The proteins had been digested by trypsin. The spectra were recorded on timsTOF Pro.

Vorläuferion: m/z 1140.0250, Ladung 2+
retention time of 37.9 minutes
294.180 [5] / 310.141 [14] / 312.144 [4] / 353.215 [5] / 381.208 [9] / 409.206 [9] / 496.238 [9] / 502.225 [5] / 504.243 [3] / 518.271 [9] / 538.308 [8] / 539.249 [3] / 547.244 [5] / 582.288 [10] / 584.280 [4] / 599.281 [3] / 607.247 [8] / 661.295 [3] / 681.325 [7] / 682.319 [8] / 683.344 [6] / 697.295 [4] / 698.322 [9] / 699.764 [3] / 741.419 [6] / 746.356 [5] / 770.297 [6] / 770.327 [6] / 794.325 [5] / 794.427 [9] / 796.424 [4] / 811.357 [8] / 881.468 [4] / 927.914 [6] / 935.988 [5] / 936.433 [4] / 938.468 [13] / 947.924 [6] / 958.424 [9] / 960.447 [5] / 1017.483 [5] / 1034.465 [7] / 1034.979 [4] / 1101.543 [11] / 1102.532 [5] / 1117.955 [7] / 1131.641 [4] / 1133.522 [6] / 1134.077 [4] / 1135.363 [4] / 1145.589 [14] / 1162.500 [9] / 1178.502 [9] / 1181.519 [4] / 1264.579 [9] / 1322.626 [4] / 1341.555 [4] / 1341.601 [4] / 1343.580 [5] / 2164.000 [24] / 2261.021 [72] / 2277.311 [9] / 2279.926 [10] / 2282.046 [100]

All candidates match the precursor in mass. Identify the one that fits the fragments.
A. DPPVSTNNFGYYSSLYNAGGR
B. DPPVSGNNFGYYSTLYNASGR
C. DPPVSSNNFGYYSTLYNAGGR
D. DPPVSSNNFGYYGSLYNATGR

D fits best. In terms of matched b and y ions, the counts are 4 for A, 5 for B, 11 for C and 14 for D.

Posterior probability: 0.99
Peaks accounted for: 294.180: int. PPV, 310.141: b3+, 409.206: b4+, 496.238: b5+, 518.271: y5+, 582.288: int. PPVSSN, 599.281: int. PVSSNN, 681.325: y6+, 794.325: b8-NH3+, 794.427: y7+, 811.357: b8+, 938.468: y9+, 958.424: b9+, 1101.543: y10+, 1178.502: b11+, 1264.579: y11+, 1341.555: b12+, 2164.000: y20+